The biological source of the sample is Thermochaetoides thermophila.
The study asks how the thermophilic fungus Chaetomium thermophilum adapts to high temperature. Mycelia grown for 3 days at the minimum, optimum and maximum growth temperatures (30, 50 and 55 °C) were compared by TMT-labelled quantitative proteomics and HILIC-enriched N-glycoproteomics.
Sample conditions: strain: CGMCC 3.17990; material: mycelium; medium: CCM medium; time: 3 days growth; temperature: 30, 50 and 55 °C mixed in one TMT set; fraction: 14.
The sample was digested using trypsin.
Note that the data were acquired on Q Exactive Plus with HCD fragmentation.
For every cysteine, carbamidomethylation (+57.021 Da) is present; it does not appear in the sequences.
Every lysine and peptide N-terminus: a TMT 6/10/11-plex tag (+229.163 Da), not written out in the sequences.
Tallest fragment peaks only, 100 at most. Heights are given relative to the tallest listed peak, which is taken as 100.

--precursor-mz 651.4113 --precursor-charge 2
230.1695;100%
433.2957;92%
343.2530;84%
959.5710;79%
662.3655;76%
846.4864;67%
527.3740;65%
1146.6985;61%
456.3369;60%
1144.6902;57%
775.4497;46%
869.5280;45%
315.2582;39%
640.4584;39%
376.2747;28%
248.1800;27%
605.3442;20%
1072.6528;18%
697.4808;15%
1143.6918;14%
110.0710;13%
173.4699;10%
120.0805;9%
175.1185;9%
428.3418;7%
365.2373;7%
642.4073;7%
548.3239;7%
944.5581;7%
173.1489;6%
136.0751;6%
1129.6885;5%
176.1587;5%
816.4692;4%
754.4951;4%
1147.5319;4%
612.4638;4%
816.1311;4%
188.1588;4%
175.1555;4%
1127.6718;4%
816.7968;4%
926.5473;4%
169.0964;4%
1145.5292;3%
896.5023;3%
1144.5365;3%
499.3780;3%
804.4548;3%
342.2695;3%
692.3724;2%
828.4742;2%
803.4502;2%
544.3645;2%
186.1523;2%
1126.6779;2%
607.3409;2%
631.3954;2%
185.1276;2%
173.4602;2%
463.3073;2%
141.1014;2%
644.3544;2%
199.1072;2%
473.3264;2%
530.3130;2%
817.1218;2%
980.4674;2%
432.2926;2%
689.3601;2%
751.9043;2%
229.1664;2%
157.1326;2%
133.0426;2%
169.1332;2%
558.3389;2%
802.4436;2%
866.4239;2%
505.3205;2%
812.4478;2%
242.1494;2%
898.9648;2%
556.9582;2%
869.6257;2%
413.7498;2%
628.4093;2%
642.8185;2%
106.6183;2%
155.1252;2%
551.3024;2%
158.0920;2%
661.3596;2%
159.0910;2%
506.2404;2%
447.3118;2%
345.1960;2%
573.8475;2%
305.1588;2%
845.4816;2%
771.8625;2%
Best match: IIALGGDGK
Estimated confidence: confident, 99%
Chemical formula: C53[13C]8H106N12[15N]2O16; Mass error: -3.1 ppm; Bond coverage: 8 of 8; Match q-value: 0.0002; Source protein: Mitochondrial protein (CTHT_0016250, G0S276); Residues the ladder does not order: none
Ions assigned: 230.1695 [cleaved tag]; 433.2957 [y_2+]; 343.2530 [b_1+]; 959.5710 [y_8+]; 662.3655 [y_5+]; 846.4864 [y_7+]; 527.3740 [b_3+]; 456.3369 [b_2+]; 775.4497 [y_6+]; 869.5280 [b_7+]; 315.2582 [a_1+]; 640.4584 [b_4+]; 376.2747 [y_1+]; 605.3442 [y_4+]; 697.4808 [b_5+]; 428.3418 [a_2+]; 642.4073 [precursor-H2O++]; 548.3239 [y_3+]; 754.4951 [b_6+]; 612.4638 [a_4+]; 926.5473 [b_8+]; 499.3780 [a_3+]; 828.4742 [y_7-H2O+]; 185.1276 [int. IA]; 644.3544 [y_5-H2O+]; 530.3130 [y_3-H2O+]; 157.1326 [int. IA-CO]; 242.1494 [int. ALG]